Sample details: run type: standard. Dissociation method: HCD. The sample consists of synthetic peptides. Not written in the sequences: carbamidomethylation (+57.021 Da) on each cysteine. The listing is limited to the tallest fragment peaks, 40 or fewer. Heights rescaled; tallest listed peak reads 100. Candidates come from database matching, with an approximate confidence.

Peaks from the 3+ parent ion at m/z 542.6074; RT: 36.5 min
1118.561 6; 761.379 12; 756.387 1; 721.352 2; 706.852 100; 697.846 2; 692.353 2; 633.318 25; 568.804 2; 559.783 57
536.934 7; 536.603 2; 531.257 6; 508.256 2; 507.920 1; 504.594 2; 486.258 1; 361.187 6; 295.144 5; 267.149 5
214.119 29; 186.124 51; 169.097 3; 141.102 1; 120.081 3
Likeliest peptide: NVFFPSGRPPHLEE
Confidence in the match: 90%
PTMs: none | Calculated mass: 1624.7998 Da | Precursor mass error: +0.4 ppm | Bond coverage: 5 of 13 | Measured neutral mass: 1624.800 Da | Residues the ladder does not order: P5-R8, P9-E14
Identified fragments: 721.352 -> y6; 1118.561 -> y10; 559.783 -> y10++; 633.318 -> y11++; 706.852 -> y12++; 756.387 -> y13++; 504.594 -> y13+++; 214.119 -> b2; 361.187 -> b3; 508.256 -> b4; 697.846 -> y12-H2O++; 186.124 -> a2; 536.603 -> prec-H2O+++; 536.934 -> prec-NH3+++; 267.149 -> int. FF-CO; 295.144 -> int. FF; 120.081 -> imm F